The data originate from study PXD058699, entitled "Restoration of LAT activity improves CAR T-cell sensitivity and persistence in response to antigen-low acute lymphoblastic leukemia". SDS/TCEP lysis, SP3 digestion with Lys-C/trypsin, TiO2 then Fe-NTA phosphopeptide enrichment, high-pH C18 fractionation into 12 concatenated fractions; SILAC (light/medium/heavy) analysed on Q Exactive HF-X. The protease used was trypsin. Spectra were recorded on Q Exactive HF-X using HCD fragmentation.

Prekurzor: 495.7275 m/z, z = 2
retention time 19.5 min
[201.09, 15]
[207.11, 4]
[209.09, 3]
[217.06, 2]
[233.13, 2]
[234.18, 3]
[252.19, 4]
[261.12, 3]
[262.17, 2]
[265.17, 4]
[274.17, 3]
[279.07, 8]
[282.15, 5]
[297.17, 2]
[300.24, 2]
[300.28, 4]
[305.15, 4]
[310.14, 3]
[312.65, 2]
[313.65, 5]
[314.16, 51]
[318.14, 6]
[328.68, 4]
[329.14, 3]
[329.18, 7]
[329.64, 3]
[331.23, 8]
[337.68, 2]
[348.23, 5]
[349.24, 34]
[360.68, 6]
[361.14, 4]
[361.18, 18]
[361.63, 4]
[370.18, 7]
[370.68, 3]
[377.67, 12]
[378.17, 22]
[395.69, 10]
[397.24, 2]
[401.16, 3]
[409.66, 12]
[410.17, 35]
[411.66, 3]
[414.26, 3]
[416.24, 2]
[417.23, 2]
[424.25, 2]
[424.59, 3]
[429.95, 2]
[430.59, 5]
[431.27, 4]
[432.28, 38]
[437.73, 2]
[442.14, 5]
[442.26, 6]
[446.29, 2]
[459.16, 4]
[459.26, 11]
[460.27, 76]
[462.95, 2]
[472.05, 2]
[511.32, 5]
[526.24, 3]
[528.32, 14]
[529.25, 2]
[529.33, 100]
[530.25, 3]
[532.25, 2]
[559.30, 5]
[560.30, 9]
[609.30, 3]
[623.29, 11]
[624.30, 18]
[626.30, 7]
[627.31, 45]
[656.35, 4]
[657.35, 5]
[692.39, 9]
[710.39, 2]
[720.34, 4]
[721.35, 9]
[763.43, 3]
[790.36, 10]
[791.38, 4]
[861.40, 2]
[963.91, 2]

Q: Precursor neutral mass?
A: 989.440 Da, i.e. (m/z − 1.00728) × 2.

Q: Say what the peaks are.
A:
m/z 201.09: b2
m/z 233.13: int. YP-28
m/z 234.18: y2-18
m/z 252.19: y2
m/z 261.12: int. YP
m/z 265.17: y5-98^2
m/z 279.07: int. PT[+79.9663]
m/z 305.15: y5-18^2
m/z 314.16: y5^2
m/z 331.23: y3-18
m/z 349.24: y3
m/z 395.69: y6^2
m/z 432.28: y4-98
m/z 442.14: int. YPT[+79.9663]
m/z 529.33: y5-98
m/z 530.25: y4
m/z 609.30: y5-18
m/z 627.31: y5
m/z 692.39: y6-98
m/z 763.43: y7-98
m/z 790.36: y6
m/z 861.40: y7

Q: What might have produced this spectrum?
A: EAYPT[+79.9663]PTK[+4.0251]
P(correct): 99%
Other contenders: -

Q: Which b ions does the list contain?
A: b2.